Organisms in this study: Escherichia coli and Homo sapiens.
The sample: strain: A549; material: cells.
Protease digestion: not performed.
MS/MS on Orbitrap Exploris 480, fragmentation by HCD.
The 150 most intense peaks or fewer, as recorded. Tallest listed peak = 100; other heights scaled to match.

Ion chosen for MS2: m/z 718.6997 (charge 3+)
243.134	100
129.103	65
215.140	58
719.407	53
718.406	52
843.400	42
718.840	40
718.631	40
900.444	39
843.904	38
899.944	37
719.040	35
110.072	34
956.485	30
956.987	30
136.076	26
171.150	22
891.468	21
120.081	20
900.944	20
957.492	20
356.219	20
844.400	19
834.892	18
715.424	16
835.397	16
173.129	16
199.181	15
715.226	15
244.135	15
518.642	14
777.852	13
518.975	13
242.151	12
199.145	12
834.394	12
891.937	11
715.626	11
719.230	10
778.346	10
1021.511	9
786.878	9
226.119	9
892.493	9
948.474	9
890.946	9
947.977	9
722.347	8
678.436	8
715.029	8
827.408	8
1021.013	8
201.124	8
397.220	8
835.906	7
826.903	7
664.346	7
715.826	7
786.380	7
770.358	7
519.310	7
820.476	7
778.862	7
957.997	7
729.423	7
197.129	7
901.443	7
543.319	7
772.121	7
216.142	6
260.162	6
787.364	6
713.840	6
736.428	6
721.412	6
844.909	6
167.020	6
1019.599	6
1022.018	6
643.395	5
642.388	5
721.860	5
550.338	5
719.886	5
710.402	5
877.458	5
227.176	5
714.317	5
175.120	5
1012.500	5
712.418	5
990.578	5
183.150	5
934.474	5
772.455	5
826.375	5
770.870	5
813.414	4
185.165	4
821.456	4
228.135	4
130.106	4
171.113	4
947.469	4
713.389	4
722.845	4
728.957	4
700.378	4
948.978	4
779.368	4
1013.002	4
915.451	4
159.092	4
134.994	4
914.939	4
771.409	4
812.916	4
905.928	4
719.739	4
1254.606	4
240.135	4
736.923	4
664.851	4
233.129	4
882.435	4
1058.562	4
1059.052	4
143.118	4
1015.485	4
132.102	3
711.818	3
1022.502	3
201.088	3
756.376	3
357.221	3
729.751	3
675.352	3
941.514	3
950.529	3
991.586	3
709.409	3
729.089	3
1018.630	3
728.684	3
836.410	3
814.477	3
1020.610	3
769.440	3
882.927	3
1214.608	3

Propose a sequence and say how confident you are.
1. LEIINEDIAKRTCEEHQL (0.99)

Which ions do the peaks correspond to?
132.102  y1+
260.162  y2+
397.220  y3+
1214.608  y10+
664.346  y11++
721.860  y12++
786.380  y13++
843.400  y14++
899.944  y15++
956.485  y16++
1021.013  y17++
243.134  b2+
356.219  b3+
947.977  b16++
242.151  y2-H2O+
834.394  y14-H2O++
834.892  y14-NH3++
890.946  y15-H2O++
1012.500  y17-NH3++
215.140  a2+
199.181  int(II-CO)
227.176  int(II)
228.135  int(IN)
110.072  immonium H
216.142  a2+ M+1
244.135  b2+ M+1
357.221  b3+ M+1
664.851  y11++ M+1
786.878  y13++ M+1
835.397  y14-NH3++ M+1
835.906  y14-NH3++ M+2
836.410  y14-NH3++ M+3
843.904  y14++ M+1
844.400  y14++ M+2
844.909  y14++ M+3
900.444  y15++ M+1
900.944  y15++ M+2
901.443  y15++ M+3
948.474  b16++ M+1
948.978  b16++ M+2
956.987  y16++ M+1
957.492  y16++ M+2
957.997  y16++ M+3
1013.002  y17-NH3++ M+1
1021.511  y17++ M+1
1022.018  y17++ M+2

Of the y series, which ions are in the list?
y1, y2, y3, y10, y11, y12, y13, y14, y15, y16 and y17.

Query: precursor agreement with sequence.
The calculated m/z equals 718.7002; accordingly, the error equals -0.6 ppm.

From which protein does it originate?
Protein disulfide-isomerase A6 (PDIA6, Q15084, Homo sapiens), residues 279 to 296.

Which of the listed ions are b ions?
b2, b3 and b16.